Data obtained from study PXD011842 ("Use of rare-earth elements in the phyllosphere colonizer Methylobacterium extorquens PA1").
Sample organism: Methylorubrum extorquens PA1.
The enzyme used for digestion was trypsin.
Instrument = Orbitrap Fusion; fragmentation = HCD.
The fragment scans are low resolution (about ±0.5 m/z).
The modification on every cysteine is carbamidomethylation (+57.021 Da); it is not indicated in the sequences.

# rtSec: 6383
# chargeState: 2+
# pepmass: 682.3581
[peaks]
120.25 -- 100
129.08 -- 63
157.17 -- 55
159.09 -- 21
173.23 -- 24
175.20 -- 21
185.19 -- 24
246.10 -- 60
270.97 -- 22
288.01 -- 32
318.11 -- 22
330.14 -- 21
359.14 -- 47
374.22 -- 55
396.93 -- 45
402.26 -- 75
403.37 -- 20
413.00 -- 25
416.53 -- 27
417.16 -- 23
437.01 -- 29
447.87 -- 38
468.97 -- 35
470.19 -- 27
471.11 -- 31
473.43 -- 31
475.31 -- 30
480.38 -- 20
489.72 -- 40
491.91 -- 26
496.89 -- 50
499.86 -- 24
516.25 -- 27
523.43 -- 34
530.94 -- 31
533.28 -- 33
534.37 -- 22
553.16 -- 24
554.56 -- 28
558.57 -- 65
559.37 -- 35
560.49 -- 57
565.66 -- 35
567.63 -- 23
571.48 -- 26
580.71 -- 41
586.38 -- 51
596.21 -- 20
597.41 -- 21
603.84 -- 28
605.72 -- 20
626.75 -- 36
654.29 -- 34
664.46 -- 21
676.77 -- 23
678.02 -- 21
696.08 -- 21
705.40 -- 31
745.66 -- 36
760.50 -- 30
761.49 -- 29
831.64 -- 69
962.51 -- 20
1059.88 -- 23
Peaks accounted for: y2 = 246.10; y4 = 473.43; y5 = 586.38; y7 = 760.50; y8 = 831.64; y8^2+ = 416.53; y9 = 962.51; b1 = 157.17; b2 = 288.01; b3 = 402.26; b4 = 533.28; b4-17 = 516.25; a1 or y1-18 = 129.08; y3 or a3 = 374.22; b3 iso1 = 403.37
Proposed peptides: {"(+43.01)-LMNMASSLVQVK": "high, 90%"}
Precursor mass error: +1.2 ppm